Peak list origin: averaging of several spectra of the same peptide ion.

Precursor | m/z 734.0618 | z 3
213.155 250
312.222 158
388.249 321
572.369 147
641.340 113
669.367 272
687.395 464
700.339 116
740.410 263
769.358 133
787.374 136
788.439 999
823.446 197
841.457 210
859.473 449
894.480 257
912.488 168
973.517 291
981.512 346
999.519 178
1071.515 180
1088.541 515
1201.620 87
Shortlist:
1) VLVLDEATASIDNATDAILQK | 99%
Modifications: none; Explained intensity: 92%; Residues the ladder does not order: V1-L2, L4-E6, A17-I18, L19-K21
Identified fragments: 213.155 b2+ | 312.222 b3+ | 388.249 y3+ | 572.369 y5+ | 669.367 b6+ | 687.395 y6+ | 740.410 b7+ | 788.439 y7+ | 823.446 b8-H2O+ | 841.457 b8+ | 859.473 y8+ | 894.480 b9-H2O+ | 912.488 b9+ | 973.517 y9+ | 981.512 b10-H2O+ | 999.519 b10+ | 1071.515 y10-NH3+ | 1088.541 y10+ | 1201.620 y11+

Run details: The material is from Zea mays. Fragmentation method: CID.